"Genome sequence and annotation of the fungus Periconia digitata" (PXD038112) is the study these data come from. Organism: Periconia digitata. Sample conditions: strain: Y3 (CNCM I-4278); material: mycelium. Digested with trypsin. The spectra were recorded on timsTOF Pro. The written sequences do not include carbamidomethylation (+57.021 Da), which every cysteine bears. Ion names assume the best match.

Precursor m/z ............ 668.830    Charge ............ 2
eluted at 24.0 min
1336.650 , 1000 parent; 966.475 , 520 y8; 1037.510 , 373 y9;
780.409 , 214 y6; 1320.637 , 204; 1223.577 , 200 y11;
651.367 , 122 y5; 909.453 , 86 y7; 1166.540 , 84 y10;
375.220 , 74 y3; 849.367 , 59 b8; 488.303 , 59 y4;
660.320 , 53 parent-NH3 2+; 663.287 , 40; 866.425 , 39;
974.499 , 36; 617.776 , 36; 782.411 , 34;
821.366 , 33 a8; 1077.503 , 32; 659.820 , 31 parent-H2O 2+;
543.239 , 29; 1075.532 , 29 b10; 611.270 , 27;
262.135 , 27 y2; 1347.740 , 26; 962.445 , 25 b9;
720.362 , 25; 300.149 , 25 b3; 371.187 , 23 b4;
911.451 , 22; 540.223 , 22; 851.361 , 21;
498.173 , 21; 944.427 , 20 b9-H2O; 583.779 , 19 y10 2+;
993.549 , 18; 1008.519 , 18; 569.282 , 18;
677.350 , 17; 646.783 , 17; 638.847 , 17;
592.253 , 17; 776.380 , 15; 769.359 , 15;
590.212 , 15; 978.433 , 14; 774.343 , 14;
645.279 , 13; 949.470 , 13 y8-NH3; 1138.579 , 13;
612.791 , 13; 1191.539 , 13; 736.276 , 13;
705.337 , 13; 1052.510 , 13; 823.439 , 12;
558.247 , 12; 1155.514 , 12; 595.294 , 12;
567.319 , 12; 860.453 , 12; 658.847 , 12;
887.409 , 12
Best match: IGEAGEEYIIDK (99%)
PTMs: none; Elemental formula: C59H93N13O22; Monoisotopic mass: 1335.6558 Da; Backbone bonds with an ion: 10 of 11; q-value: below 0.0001; Protein: Translation initiation factor RLI1 (PDIGIT_LOCUS648, A0A9W4U1D3); Location: 332-343; Neutral mass: 1335.645 Da